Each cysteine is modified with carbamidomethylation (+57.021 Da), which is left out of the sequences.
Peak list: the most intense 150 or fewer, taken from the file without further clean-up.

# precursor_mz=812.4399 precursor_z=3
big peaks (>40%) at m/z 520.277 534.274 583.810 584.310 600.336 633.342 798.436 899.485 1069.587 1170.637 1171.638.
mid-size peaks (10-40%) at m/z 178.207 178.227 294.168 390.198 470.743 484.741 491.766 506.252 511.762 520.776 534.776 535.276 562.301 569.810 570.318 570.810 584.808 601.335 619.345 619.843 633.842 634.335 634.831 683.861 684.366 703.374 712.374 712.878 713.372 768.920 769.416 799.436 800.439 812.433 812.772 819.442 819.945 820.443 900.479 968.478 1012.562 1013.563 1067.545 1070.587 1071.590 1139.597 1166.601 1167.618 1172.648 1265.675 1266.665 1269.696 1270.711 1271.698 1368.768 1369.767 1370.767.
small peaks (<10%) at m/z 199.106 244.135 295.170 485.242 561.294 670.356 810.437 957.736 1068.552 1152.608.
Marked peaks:
  199.106 internal TP
  294.168 b2
  295.170 b2 iso1
  390.198 y4
  484.741 b7 2+
  485.242 b7 2+ iso1
  506.252 b4
  534.274 b8 2+
  534.776 b8 2+ iso1
  535.276 b8 2+ iso2
  562.301 internal GK[+114.0429]YV
  583.810 b9 2+
  584.310 b9 2+ iso1
  584.808 b9 2+ iso2
  600.336 y6
  601.335 y6 iso1
  633.342 b10 2+
  633.842 b10 2+ iso1
  683.861 b11 2+
  684.366 y7-NH3
  703.374 b12-H2O 2+
  712.374 b12 2+
  712.878 b12 2+ iso1
  768.920 b13 2+
  769.416 b13 2+ iso1
  798.436 y8
  799.436 y8 iso1
  800.439 y8 iso2
  810.437 b14-H2O 2+
  819.442 b14 2+
  819.945 b14 2+ iso1
  820.443 b14 2+ iso2
  899.485 y9
  968.478 b7
  1012.562 y10
  1013.563 y10 iso1
  1067.545 b8
  1068.552 b8 iso1
  1069.587 y11
  1070.587 y11 iso1
  1071.590 y11 iso2
  1152.608 y12-H2O
  1166.601 b9
  1170.637 y12
  1171.638 y12 iso1
  1172.648 y12 iso2
  1265.675 b10
  1269.696 y13
  1368.768 y14
  1369.767 y14 iso1
  1370.767 y14 iso2
Best match: HRPDGK[+114.0429]YVVVTGITPTPLGEGK
Chance of being right: 99%
Modified residues: a diglycine remnant of ubiquitin on K6
Elemental formula: C108H175N31O33
Theoretical neutral mass: 2434.2969 Da
Share of listed intensity explained: 76%
Backbone bonds with an ion: 12 of 21
From protein: C-1-tetrahydrofolate synthase, cytoplasmic (MTHFD1, P11586)
Observed mass: 2434.298 Da
Order not fixed by the main ion series: H1-R2, P3-D4, G5-Y7, P15-T16, P17-L18, G19-K22

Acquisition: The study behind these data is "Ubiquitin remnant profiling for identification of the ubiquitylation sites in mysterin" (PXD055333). The biological material was derived from Homo sapiens. Recorded for this sample: strain: HEK293T; material: cells; genotype: mysterin RING finger mutant (H4014N) overexpression; extract: K-ε-GG ubiquitin remnant peptide enrichment. Digestion of the proteins employed trypsin. Fragmentation: HCD; instrument: Orbitrap Fusion Lumos.